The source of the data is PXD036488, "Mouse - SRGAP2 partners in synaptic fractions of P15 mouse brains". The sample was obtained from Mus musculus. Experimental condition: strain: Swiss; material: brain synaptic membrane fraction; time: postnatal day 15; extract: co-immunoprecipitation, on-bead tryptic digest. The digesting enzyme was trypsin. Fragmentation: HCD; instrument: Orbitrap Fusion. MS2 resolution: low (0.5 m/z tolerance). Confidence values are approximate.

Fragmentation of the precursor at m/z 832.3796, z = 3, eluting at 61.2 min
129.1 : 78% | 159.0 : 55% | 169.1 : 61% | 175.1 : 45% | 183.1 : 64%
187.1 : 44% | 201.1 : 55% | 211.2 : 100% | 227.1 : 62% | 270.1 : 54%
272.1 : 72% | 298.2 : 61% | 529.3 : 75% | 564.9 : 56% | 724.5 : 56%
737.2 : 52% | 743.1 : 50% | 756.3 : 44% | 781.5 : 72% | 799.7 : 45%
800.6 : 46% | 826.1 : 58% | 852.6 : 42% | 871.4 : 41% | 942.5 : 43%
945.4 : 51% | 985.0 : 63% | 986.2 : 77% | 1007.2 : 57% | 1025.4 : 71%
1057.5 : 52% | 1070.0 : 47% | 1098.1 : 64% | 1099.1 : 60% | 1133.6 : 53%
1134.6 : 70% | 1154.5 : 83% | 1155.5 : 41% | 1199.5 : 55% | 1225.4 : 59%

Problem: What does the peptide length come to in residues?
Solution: 23 residues.

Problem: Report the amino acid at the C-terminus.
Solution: The residue is lysine (K).

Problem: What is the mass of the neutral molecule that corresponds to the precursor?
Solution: 2494.117 Da, the result of (m/z minus 1.00728) times 3.

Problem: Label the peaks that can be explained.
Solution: y1-H2O at 129.1, b2 at 270.1, b9²⁺ at 529.3, b10²⁺ at 564.9, y6 at 724.5, b6 at 756.3, y7 at 781.5, b15²⁺ at 800.6, b7 at 871.4, b8 at 942.5, y9 at 1025.4, b9 at 1057.5, y10 at 1154.5, y10 M+1 at 1155.5, b11 at 1199.5, y11 at 1225.4

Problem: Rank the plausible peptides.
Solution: LREEEVDADAAAAEEDGEFLGMK - high

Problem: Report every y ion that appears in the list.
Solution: y6, y7, y9, y10 and y11.

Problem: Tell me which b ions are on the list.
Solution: b2, b6, b7, b8, b9, b10, b11 and b15.

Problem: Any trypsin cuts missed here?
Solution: 1 missed: after R2.